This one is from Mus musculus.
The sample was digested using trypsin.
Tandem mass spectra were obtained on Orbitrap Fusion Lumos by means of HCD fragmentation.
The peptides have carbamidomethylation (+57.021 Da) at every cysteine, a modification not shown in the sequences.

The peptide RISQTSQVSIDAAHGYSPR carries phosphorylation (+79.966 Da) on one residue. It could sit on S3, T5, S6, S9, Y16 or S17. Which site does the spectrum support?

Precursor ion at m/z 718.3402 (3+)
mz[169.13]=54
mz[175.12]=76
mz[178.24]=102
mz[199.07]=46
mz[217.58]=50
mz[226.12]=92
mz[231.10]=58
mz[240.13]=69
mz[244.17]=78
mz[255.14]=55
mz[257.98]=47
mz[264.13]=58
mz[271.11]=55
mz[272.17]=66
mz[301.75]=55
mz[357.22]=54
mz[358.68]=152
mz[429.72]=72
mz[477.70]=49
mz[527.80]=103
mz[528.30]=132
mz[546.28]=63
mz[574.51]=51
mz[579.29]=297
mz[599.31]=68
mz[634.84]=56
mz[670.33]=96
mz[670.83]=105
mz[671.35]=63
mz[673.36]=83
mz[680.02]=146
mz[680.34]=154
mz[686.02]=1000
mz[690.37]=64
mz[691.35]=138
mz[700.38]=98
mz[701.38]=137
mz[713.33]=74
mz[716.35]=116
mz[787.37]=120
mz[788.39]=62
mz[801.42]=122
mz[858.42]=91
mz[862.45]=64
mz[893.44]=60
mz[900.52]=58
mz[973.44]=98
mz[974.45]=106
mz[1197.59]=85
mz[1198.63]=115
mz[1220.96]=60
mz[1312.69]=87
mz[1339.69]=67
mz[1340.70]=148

The peptide is RISQTSQVS[Phospho]IDAAHGYSPR, with the modification on S9. When tested against b6 at 673.36 and b7 at 801.42, the placement at S9 holds and the placement at S6 does not. Placement on S9 fits b6 at 673.36 and b7 at 801.42; placement on T5 does not. Modification at S9 explains b3 at 357.22, b6 at 673.36 and b7 at 801.42; modification at S3 does not.

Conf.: almost certain
Assigned peaks: 175.12 y1, 255.14 y2-NH3, 272.17 y2, 357.22 b3, 358.68 y6++, 429.72 y8++, 579.29 y5, 599.31 b11-H3PO4++, 634.84 b12-H3PO4++, 673.36 b6, 716.35 y6, 787.37 y7, 801.42 b7, 858.42 y8, 893.44 y17-H3PO4++, 973.44 y9, 974.45 y9 isotope, 1339.69 b13-H3PO4